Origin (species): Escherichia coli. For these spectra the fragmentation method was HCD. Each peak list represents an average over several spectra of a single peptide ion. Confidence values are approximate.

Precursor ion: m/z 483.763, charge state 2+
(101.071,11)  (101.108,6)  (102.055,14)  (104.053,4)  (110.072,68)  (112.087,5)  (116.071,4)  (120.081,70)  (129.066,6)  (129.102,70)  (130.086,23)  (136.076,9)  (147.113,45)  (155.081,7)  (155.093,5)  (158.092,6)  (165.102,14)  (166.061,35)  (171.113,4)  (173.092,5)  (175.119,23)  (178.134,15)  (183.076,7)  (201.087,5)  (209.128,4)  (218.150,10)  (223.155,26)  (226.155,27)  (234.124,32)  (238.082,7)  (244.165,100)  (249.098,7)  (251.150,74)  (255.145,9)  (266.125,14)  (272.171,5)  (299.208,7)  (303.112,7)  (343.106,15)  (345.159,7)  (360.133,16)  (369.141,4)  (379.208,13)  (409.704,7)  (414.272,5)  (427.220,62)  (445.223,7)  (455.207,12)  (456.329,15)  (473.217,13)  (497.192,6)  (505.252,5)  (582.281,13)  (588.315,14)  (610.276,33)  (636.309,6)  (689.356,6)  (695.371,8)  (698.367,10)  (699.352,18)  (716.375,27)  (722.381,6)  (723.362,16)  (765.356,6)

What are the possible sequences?
LHQC(+71.04)GLPK [99%]

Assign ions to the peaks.
147.113 y(1), 244.165 y(2), 414.272 y(4), 588.315 y(5), 716.375 y(6), 427.220 y(7)++, 251.150 b(2), 379.208 b(3), 610.276 b(5), 723.362 b(6), 129.102 y(1)-H2O, 130.086 y(1)-NH3, 226.155 y(2)-H2O, 699.352 y(6)-NH3, 223.155 a(2), 582.281 a(5), 695.371 a(6), 171.113 GL internal, 266.125 HQ internal, 303.112 QC(+71.04) internal, 345.159 C(+71.04)GL internal, 360.133 QC(+71.04)G internal, 473.217 QC(+71.04)GL internal, 497.192 HQC(+71.04)G internal, 101.071 Q immonium, 101.108 K immonium, 110.072 H immonium

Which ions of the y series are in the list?
y1, y2, y4, y5, y6 and y7.